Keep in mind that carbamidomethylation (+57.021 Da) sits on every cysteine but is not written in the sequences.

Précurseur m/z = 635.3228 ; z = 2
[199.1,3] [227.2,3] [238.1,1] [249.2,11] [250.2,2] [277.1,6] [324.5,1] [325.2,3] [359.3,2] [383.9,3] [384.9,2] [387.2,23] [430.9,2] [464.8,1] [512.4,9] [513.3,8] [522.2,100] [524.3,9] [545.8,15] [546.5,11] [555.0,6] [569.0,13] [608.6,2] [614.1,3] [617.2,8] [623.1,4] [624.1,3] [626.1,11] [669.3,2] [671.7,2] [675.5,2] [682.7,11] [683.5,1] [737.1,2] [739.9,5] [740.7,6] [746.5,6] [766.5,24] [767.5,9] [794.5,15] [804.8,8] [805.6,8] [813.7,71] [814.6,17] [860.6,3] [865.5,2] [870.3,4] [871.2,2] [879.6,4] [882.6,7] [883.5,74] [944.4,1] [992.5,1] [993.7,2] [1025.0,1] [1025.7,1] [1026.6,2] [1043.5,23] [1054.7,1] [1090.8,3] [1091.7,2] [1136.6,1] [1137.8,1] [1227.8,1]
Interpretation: LLCPFDGPNTK[+8.0142]
Confidence: low
Labelled peaks:
[199.1,3] [a2] [227.2,3] [b2] [238.1,1] [unassigned] [249.2,11] [unassigned] [250.2,2] [unassigned] [277.1,6] [unassigned] [324.5,1] [unassigned] [325.2,3] [unassigned] [359.3,2] [a3] [383.9,3] [unassigned] [384.9,2] [unassigned] [387.2,23] [b3] [430.9,2] [unassigned] [464.8,1] [unassigned] [512.4,9] [unassigned] [513.3,8] [unassigned] [522.2,100] [y9 2+] [524.3,9] [y5] [545.8,15] [unassigned] [546.5,11] [unassigned] [555.0,6] [unassigned] [569.0,13] [unassigned] [608.6,2] [unassigned] [614.1,3] [unassigned] [617.2,8] [unassigned] [623.1,4] [unassigned] [624.1,3] [unassigned] [626.1,11] [prec-H2O 2+] [669.3,2] [unassigned] [671.7,2] [unassigned] [675.5,2] [unassigned] [682.7,11] [unassigned] [683.5,1] [unassigned] [737.1,2] [unassigned] [739.9,5] [unassigned] [740.7,6] [unassigned] [746.5,6] [b6] [766.5,24] [unassigned] [767.5,9] [unassigned] [794.5,15] [unassigned] [804.8,8] [unassigned] [805.6,8] [unassigned] [813.7,71] [unassigned] [814.6,17] [unassigned] [860.6,3] [unassigned] [865.5,2] [y8-H2O] [870.3,4] [unassigned] [871.2,2] [unassigned] [879.6,4] [unassigned] [882.6,7] [b8-H2O] [883.5,74] [y8] [944.4,1] [unassigned] [992.5,1] [unassigned] [993.7,2] [unassigned] [1025.0,1] [unassigned] [1025.7,1] [unassigned] [1026.6,2] [unassigned] [1043.5,23] [y9] [1054.7,1] [unassigned] [1090.8,3] [unassigned] [1091.7,2] [unassigned] [1136.6,1] [unassigned] [1137.8,1] [unassigned] [1227.8,1] [unassigned]

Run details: Organism of origin: Staphylococcus aureus subsp. aureus str. Newman. Proteins were digested with trypsin. Fragment tolerance: 0.5 m/z.